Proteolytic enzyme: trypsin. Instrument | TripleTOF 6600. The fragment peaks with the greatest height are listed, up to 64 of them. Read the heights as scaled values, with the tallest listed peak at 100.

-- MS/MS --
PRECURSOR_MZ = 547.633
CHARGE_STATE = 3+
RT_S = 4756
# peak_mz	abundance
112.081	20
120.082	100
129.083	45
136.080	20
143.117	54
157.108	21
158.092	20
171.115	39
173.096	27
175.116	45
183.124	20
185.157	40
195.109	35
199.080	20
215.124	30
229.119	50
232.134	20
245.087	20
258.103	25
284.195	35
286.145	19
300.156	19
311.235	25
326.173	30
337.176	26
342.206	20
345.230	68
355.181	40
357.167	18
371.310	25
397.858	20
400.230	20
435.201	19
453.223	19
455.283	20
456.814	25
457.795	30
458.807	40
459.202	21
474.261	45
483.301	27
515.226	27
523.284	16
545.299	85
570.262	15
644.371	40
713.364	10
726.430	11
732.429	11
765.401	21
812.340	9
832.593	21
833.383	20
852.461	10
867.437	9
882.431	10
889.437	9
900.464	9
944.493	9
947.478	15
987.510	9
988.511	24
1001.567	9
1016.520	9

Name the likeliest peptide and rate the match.
GLIVELAGDEVAEGLR (confidence 99%)

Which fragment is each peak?
143.117 [a(2)] | 157.108 [y(1)-H2O] | 158.092 [y(1)-NH3] | 171.115 [b(2)] | 175.116 [y(1)] | 229.119 [y(4)-NH3++] | 284.195 [b(3)] | 300.156 [internal EVA] | 345.230 [y(3)] | 455.283 [internal LIVE] | 474.261 [y(4)] | 545.299 [y(5)] | 644.371 [y(6)] | 1016.520 [y(10)]

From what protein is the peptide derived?
Triosephosphate isomerase (tpiA, P19583), residues 197 to 212.